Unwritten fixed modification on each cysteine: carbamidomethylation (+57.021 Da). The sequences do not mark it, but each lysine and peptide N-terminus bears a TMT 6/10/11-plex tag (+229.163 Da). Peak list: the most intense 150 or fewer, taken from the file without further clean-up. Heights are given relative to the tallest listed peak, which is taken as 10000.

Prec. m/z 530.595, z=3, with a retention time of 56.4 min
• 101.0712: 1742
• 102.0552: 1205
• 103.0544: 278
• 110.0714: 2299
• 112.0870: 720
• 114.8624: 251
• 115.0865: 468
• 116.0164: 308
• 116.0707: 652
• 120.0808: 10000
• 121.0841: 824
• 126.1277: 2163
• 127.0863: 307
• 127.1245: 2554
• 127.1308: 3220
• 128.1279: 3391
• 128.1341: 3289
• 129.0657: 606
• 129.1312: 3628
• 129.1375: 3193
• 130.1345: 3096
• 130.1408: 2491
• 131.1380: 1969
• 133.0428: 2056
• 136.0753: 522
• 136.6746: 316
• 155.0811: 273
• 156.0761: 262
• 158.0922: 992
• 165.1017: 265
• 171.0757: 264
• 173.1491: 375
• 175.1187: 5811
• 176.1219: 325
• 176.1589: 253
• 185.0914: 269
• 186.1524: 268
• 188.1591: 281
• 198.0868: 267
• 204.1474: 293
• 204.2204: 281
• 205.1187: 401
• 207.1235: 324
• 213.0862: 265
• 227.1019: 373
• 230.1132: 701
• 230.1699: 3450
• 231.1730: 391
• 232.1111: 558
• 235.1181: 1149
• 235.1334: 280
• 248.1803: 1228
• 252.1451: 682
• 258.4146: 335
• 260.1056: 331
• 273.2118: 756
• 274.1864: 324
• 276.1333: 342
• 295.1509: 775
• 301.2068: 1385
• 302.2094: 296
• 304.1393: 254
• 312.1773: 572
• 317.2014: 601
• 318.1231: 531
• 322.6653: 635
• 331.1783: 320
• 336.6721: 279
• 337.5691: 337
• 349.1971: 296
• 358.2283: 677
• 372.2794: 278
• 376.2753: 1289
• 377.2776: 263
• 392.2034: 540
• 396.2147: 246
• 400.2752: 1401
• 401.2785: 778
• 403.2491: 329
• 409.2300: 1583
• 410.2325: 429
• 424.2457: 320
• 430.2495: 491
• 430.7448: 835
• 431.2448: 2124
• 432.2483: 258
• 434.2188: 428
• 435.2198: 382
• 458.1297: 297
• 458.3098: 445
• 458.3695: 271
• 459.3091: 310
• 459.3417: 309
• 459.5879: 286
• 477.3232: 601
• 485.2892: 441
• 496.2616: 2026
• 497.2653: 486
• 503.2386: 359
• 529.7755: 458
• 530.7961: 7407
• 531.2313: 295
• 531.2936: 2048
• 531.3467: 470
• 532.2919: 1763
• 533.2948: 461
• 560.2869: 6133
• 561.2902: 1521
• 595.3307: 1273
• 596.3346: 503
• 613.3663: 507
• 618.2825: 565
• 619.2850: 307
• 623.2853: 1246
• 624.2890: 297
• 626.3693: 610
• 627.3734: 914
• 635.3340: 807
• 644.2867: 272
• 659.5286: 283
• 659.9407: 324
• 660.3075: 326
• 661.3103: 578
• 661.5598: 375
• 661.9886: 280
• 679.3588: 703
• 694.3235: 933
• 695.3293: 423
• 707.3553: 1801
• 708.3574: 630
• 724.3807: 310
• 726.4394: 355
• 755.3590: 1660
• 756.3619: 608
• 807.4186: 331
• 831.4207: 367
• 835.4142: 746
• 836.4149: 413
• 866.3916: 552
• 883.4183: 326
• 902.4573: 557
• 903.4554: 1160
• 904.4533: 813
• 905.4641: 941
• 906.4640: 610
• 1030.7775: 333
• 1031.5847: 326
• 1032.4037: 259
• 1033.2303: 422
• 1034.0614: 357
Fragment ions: 175.12 = y1 +R, 312.18 = y2 +H, 409.23 = y3 +P, 205.12 = y3(2+), 496.26 = y4 +S, 595.33 = y5 +V, 755.36 = y6 +C, 883.42 = y7 +Q, 317.20 = b1 +S, 431.24 = b2 +N, 560.29 = b3 +E, 707.36 = b4 +F, 835.41 = b5 +Q, 158.09 = y1-NH3, 295.15 = y2-NH3, 392.20 = y3-NH3, 866.39 = y7-NH3, 403.25 = a2, 679.36 = a4, 807.42 = a5, 185.09 = int SP, 207.12 = int PH-CO, 232.11 = int CV-CO, 235.12 = int PH, 260.11 = int CV, 276.13 = int FQ, 101.07 = immonium Q, 102.06 = immonium E, 110.07 = immonium H, 112.09 = immonium R-NH3, 120.08 = immonium F, 133.04 = immonium C(cam), 230.17 = whole tag, 126.13 = reporter ion, 127.12 = reporter ion, 127.13 = reporter ion, 128.13 = reporter ion, 128.13 = reporter ion, 129.13 = reporter ion, 129.14 = reporter ion, 130.13 = reporter ion, 130.14 = reporter ion, 131.14 = reporter ion, 121.08 = immonium F 13C, 176.12 = y1 13C, 231.17 = whole tag 13C, 410.23 = y3 13C, 432.25 = b2 13C, 497.27 = y4 13C, 561.29 = b3 13C, 596.33 = y5 13C, 708.36 = b4 13C, 756.36 = y6 13C, 836.41 = b5 13C
Best match: SNEFQCVSPHR
P(correct): 0.99
Mods: only the fixed ones; Chemical formula: C64[13C]4H105N20[15N]O21S; Bonds covered: 10 of 10; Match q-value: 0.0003; Species: Mus musculus; Neutral mass: 1588.763 Da; Order not shown by the fragments: none

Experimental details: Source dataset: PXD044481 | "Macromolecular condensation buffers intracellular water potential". The sample was taken from Mus musculus. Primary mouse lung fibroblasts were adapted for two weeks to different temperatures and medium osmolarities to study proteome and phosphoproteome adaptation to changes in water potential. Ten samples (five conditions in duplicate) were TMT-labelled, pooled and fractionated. Experimental condition: material: primary lung fibroblasts; tmt channels: control, hypoosmotic, hyperosmotic, low temperature, high temperature (duplicates) mixed in one run. The peptides result from digestion with trypsin. Peptides were fragmented with HCD and the spectra were recorded on Q Exactive.